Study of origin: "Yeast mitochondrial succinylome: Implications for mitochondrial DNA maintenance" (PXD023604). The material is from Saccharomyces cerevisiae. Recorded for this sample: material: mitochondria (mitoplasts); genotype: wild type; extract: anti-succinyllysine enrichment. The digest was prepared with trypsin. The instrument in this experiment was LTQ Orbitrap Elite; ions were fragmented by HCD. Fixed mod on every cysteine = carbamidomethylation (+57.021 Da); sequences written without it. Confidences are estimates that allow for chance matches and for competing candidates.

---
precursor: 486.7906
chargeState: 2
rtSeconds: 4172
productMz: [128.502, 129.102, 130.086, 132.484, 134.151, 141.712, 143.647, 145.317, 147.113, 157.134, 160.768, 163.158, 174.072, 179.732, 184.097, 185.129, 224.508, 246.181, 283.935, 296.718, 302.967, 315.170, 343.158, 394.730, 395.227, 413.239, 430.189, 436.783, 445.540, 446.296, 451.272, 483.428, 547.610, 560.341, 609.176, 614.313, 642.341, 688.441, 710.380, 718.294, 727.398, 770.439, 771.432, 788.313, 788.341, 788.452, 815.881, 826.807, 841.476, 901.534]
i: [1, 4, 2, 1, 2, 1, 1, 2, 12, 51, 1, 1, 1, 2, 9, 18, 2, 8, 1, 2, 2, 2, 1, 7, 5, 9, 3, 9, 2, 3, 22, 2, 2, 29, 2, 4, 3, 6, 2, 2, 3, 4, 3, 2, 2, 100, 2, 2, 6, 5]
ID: AIK[Succinyl]NSIVK - 90%
PTMs: succinylation on K3
Elemental formula: C43H77N11O14
Theoretical neutral mass: 971.5651 Da
Protein's organism: Saccharomyces cerevisiae
Measured neutral mass: 971.567 Da
Peptide ends: one end was not made by the enzyme
Order taken from the database: none
Annotated peaks:
129.102: y1-H2O
130.086: y1-NH3
147.113: y1
157.134: a2
185.129: b2
246.181: y2
394.730: y6 2+
395.227: b3-H2O
413.239: b3
446.296: y4
451.272: y7 2+
560.341: y5
614.313: b5
727.398: b6
770.439: y6-H2O
788.452: y6
901.534: y7